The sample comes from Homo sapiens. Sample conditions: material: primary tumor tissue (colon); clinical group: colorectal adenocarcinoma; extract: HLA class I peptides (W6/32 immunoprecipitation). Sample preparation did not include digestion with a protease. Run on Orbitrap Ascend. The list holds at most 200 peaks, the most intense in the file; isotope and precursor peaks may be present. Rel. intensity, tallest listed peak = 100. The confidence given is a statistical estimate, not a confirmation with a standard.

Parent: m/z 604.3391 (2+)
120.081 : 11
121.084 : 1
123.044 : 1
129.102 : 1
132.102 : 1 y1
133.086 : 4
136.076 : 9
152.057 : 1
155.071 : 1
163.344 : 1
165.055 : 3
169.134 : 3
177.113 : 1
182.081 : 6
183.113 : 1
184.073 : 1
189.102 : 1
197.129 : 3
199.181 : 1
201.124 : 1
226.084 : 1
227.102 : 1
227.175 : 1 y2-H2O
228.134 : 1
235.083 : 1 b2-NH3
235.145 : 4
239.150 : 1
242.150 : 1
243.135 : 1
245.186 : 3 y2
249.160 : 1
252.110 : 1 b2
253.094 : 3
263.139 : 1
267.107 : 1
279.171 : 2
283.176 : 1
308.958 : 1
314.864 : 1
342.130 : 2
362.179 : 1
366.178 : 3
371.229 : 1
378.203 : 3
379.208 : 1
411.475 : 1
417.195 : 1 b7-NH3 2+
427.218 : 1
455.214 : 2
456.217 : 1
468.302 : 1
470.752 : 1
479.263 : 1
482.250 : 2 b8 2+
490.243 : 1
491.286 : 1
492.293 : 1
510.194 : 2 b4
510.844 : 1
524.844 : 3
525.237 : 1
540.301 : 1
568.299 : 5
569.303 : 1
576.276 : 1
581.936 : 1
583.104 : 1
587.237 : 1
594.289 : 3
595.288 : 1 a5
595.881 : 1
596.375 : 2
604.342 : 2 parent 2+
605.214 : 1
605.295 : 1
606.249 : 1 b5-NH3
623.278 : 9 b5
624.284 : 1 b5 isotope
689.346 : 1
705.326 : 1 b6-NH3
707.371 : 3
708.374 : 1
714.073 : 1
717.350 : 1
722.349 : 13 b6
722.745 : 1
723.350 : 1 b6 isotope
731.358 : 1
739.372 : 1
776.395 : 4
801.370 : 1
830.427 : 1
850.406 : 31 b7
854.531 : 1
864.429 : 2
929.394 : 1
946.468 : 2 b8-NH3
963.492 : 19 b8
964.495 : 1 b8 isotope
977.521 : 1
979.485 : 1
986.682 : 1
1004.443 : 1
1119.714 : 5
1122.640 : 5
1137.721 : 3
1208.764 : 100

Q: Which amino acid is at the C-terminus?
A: Leucine or isoleucine, written L/I.

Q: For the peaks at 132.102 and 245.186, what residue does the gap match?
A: Spacing 113.084 -> leucine or isoleucine (L/I), residue mass 113.084.

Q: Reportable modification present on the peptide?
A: None to report.

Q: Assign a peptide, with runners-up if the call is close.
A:
* NHEELVQLLL	very strong, 99%